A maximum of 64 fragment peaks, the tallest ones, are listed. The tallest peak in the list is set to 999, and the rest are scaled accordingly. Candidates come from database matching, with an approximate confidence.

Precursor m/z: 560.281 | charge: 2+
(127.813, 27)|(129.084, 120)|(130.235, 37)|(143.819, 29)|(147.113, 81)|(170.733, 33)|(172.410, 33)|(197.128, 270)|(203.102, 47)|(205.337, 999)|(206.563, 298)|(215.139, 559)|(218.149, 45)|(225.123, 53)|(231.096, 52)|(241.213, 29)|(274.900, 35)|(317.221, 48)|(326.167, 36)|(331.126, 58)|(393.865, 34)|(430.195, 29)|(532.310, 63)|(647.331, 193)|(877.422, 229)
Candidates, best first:
* EITEDTNVAK, secure, 99%
Modified residues: none
Theoretical neutral mass: 1118.5455 Da
Share of listed intensity explained: 41%
Cleavages seen: 6 of 9
From protein: DUF1858 domain-containing protein (PFDSM3638_03455, A0A5C0XQ83)
Residues: 87-96
Observed mass: 1118.547 Da
Order not fixed by the main ion series: E1-I2, T3-E4, T6-N7
Marked peaks: 147.113 is y1, 215.139 is a2, 218.149 is y2, 225.123 is b2-H2O, 317.221 is y3, 326.167 is b3-H2O, 331.126 is int. DTN, 430.195 is int. DTNV, 532.310 is y5, 647.331 is y6, 877.422 is y8

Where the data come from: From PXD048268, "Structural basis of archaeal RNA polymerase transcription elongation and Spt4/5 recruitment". The sample derives from Pyrococcus furiosus. Sample details: material: His-tag affinity eluate from cell lysate; genotype: His-tagged rpoD (RNA polymerase subunit D); treatment: pulldown bait: His-tagged RNA polymerase; time: 12 hours growth; medium: half-strength SME with yeast extract, peptone, pyruvate; setting: 95 °C, anaerobic. The proteins were cleaved with trypsin. What were the spectra measured on? Q Exactive HF.